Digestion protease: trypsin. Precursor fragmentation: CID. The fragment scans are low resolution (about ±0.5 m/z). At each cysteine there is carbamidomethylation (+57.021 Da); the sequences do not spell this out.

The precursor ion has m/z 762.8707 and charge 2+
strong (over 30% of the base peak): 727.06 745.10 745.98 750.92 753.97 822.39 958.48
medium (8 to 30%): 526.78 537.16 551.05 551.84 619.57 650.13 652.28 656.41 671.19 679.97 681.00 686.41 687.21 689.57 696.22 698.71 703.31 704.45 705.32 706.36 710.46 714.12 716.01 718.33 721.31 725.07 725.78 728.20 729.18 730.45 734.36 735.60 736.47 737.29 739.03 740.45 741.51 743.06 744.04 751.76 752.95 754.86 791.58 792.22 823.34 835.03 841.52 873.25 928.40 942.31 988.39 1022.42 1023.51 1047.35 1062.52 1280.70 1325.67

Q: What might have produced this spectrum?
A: AQGDMSLAVDYLNK - firm, 99%

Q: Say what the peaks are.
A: 537.16 -> y4, 652.28 -> y5, 703.31 -> b7, 734.36 -> y6-NH3, 753.97 -> precursor-H2O++, 822.39 -> y7, 823.34 -> y7 iso1, 873.25 -> b9, 988.39 -> b10, 1022.42 -> y9, 1023.51 -> y9 iso1, 1325.67 -> y12

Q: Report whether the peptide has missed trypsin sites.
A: No site was missed.